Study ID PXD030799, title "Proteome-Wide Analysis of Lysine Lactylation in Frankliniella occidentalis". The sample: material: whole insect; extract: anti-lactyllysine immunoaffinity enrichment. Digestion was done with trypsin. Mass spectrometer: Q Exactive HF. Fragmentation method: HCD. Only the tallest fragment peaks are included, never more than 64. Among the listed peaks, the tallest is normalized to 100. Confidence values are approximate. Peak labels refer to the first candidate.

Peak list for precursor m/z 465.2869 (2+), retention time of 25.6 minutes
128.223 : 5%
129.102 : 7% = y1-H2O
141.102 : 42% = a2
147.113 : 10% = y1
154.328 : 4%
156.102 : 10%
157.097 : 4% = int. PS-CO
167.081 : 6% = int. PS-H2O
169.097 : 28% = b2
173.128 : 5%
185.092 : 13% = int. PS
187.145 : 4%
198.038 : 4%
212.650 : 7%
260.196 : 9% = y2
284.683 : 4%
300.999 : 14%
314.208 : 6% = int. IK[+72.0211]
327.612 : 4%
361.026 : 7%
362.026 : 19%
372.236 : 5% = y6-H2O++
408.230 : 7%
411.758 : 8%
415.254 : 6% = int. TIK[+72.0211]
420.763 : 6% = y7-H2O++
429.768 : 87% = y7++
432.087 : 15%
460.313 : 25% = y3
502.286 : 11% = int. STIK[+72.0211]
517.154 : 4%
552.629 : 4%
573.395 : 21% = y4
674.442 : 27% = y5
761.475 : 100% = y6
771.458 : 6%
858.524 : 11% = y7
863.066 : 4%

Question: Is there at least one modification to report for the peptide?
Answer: Yes; lactylation on K6.

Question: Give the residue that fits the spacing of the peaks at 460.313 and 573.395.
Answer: The gap comes to 113.082. The residue that fits is leucine or isoleucine (L/I), residue mass 113.084.

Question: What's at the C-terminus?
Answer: K, lysine.

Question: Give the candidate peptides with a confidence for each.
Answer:
#1 APSTIK[+72.0211]IK 0.90

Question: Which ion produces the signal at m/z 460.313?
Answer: m/z 460.313, ion y3, the last 3 residues (KIK), charge 1+.

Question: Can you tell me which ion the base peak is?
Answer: The peak at m/z 761.475 belongs to y6, i.e. the last 6 residues (STIKIK), charge 1+.

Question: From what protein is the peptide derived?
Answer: Actin, muscle (LOC113213118, A0A9C6U6W3, Frankliniella occidentalis), residues 322 to 329; the same sequence is also encoded elsewhere (other genes: 3).